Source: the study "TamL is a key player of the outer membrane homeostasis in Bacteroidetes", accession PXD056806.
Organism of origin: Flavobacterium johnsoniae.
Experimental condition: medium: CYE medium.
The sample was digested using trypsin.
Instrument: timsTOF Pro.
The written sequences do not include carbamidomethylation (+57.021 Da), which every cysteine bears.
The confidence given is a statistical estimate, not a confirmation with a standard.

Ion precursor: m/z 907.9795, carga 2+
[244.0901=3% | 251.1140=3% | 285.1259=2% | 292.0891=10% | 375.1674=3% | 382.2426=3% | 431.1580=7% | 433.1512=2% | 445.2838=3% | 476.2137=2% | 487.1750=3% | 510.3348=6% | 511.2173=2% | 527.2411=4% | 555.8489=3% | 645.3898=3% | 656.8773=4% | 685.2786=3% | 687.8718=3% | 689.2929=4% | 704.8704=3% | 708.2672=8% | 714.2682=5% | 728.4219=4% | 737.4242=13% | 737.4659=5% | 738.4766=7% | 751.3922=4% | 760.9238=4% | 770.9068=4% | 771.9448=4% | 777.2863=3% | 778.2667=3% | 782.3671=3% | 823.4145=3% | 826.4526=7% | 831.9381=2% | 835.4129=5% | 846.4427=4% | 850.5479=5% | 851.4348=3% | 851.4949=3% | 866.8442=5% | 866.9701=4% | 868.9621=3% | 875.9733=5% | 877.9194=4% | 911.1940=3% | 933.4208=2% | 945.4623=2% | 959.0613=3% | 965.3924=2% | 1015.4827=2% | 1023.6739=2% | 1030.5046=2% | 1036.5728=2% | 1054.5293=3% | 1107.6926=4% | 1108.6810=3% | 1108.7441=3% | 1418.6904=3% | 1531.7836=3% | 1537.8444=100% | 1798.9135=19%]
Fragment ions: 1537.84: y14, 708.27: b6, 431.16: PEGM(+15.99) internal, 826.45: y15^2, 510.33: y4, 850.55: y7, 875.97: precursor-CH4SO^2, 737.47: y6, 1107.69: y10, 760.92: y14-NH3^2, 375.17: b3, 778.27: b7-NH3, 777.29: b7-H2O, 487.18: b4-NH3, 1531.78: b14, 1418.69: b13, 965.39: b9
First choice: YNPEGM(+15.99)SGIINIILHK - confident, 99%
Molecular formula: C81H131N21O24S
Calculated monoisotopic mass: 1813.9397 Da
Precursor mass error: +2.6 ppm
Intensity explained: 48%
Backbone bonds with an ion: 9 of 15
Residues the ladder does not order: E4-M6, S7-I9, N11-I12, H15-K16